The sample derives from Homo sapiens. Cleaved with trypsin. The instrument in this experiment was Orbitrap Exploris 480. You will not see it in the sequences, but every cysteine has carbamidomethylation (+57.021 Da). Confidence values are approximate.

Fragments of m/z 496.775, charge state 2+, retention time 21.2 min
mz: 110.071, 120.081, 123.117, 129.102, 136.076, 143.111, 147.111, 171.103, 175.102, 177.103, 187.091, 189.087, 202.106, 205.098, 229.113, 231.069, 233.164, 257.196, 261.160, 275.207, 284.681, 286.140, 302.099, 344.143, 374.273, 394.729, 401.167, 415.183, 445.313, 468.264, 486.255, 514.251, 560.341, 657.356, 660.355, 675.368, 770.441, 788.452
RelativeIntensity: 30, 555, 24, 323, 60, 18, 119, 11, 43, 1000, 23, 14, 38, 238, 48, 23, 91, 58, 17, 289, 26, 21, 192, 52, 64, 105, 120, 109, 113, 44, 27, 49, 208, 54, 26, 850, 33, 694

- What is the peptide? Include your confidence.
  {"GFIDDAVKK": "99%"}

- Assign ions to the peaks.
  120.08 imm. F, 129.10 y1-H2O, 147.11 y1, 177.10 a2, 205.10 b2, 233.16 int. FI-CO, 257.20 y2-H2O, 261.16 int. FI, 275.21 y2, 286.14 int. DAV, 302.10 int. DDA, 344.14 int. IDD, 374.27 y3, 394.73 y7++, 401.17 int. DDAV, 415.18 int. IDDA, 445.31 y4, 468.26 y8++, 560.34 y5, 657.36 y6-H2O, 675.37 y6, 770.44 y7-H2O, 788.45 y7

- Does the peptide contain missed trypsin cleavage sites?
  n = 1; after K8.

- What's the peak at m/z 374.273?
  Peak at m/z 374.273, assigned y3: the last 3 residues (VKK), charge 1+.